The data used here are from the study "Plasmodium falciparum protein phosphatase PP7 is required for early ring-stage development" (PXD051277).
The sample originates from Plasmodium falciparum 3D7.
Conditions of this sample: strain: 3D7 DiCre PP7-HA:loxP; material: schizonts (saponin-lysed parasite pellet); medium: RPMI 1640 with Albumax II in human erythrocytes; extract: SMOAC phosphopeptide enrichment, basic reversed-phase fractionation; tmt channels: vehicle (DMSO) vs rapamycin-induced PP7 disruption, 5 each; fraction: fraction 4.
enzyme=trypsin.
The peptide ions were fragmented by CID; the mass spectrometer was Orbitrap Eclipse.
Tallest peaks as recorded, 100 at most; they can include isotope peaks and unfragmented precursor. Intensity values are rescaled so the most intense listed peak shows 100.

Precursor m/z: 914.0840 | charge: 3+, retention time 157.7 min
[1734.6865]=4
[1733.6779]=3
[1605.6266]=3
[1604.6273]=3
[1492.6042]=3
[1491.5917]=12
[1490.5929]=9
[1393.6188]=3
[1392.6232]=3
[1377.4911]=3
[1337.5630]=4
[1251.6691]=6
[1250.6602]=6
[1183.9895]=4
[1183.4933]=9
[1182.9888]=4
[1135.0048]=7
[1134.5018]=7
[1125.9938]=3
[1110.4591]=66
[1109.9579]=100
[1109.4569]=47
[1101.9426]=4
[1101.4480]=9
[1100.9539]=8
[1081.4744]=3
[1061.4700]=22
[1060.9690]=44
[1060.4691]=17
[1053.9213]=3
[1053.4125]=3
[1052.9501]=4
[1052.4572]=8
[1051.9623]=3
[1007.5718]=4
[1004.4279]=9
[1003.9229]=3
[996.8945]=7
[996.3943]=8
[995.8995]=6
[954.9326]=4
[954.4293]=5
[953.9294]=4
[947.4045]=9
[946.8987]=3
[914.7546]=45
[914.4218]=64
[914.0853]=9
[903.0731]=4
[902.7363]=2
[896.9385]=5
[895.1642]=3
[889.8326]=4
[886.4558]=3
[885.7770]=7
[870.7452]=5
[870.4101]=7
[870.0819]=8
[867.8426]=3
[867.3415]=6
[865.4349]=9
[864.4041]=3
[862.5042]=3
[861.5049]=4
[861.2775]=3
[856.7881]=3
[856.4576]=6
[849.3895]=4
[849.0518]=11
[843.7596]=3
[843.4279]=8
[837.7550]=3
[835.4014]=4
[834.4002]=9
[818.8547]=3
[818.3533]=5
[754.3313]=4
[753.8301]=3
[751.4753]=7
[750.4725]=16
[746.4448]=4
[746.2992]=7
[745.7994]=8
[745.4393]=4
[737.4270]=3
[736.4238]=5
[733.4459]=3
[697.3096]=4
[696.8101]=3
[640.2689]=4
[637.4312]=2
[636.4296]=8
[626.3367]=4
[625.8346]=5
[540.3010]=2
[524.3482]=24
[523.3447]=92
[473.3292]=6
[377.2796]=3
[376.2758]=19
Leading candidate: [+229.1629]-YFT[+79.9663]LS[+79.9663]M[+15.9949]DNINEQENIFK[+229.1629] (leaning, 65%); or [+229.1629]-Y[+79.9663]FTLS[+79.9663]M[+15.9949]DNINEQENIFK[+229.1629] (doubtful, 30%)
Species: Plasmodium falciparum
Peak annotations for the leading candidate: 376.2758: y_1, 377.2796: y_1 13C, 523.3447: y_2, 524.3482: y_2 13C, 540.3010: b_2, 625.8346: y_8++, 626.3367: y_8++ 13C, 636.4296: y_3, 637.4312: y_3 13C, 733.4459: y_4-NH3, 736.4238: b_4-H3PO4, 737.4270: b_4-H3PO4 13C, 750.4725: y_4, 751.4753: y_4 13C, 834.4002: b_4, 835.4014: b_4 13C, 861.5049: y_5-H2O, 862.5042: y_5-H2O 13C, 914.0853: precursor+++, 953.9294: y_13++, 954.4293: y_13++ 13C, 954.9326: y_13++ 13C2, 1007.5718: y_6, 1250.6602: y_8, 1251.6691: y_8 13C, 1377.4911: b_8, 1392.6232: b_9-H3PO4, 1393.6188: b_9-H3PO4 13C, 1490.5929: b_9, 1491.5917: b_9 13C, 1492.6042: b_9 13C2, 1604.6273: b_10, 1605.6266: b_10 13C, 1733.6779: b_11, 1734.6865: b_11 13C